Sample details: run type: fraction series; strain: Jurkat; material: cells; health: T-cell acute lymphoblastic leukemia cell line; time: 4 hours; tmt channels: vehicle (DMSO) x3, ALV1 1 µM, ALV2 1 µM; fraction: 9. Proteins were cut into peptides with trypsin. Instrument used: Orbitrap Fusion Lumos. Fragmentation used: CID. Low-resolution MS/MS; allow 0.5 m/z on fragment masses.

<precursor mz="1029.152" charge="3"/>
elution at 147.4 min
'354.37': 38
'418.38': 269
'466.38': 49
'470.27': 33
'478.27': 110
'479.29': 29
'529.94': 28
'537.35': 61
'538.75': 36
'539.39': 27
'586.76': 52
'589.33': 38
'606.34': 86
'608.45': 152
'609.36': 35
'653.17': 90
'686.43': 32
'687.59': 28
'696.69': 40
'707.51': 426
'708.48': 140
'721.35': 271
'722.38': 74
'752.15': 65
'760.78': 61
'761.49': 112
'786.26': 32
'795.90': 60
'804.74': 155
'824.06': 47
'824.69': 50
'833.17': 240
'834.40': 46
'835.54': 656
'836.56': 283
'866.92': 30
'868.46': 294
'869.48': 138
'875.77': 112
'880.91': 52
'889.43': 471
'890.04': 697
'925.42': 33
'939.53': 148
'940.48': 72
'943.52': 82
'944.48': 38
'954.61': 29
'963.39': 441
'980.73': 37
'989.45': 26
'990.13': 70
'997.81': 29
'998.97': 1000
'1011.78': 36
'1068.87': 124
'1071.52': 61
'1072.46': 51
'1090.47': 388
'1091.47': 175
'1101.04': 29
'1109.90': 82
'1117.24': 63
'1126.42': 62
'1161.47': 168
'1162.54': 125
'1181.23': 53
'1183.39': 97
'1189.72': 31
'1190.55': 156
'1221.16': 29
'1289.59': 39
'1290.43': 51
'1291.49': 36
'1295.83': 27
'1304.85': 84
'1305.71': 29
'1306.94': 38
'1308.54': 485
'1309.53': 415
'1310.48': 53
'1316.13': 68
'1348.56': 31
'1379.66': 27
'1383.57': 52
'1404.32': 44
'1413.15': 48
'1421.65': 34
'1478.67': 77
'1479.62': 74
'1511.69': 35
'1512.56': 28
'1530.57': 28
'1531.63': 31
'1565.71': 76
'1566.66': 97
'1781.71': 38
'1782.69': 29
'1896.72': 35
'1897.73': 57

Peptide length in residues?
27 residues.

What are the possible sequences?
[TMT6plex]-VHAAVQPGSLDSESGIFAC[Trioxidation]AFDQSESR
Estimated confidence: 0.90

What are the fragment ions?
354.37 b5^2, 418.38 b6^2, 466.38 b2, 470.27 y8^2, 478.27 y4, 479.29 y4 iso1, 537.35 b3, 589.33 y5-NH3, 606.34 y5, 608.45 b4, 609.36 b4 iso1, 653.17 b11^2, 707.51 b5, 708.48 b5 iso1, 721.35 y6, 722.38 y6 iso1, 804.74 b14^2, 833.17 b15^2, 835.54 b6, 836.56 b6 iso1, 868.46 y7, 869.48 y7 iso1, 889.43 b16^2, 939.53 y8, 940.48 y8 iso1, 963.39 b17^2, 998.97 b18^2, 1090.47 y9, 1091.47 y9 iso1, 1109.90 b20^2, 1161.47 y10, 1162.54 y10 iso1, 1183.39 b21^2, 1189.72 b10, 1304.85 b23^2 or b11, 1308.54 y11, 1309.53 y11 iso1, 1421.65 y12, 1478.67 y13, 1479.62 y13 iso1, 1565.71 y14, 1781.71 y16, 1782.69 y16 iso1, 1896.72 y17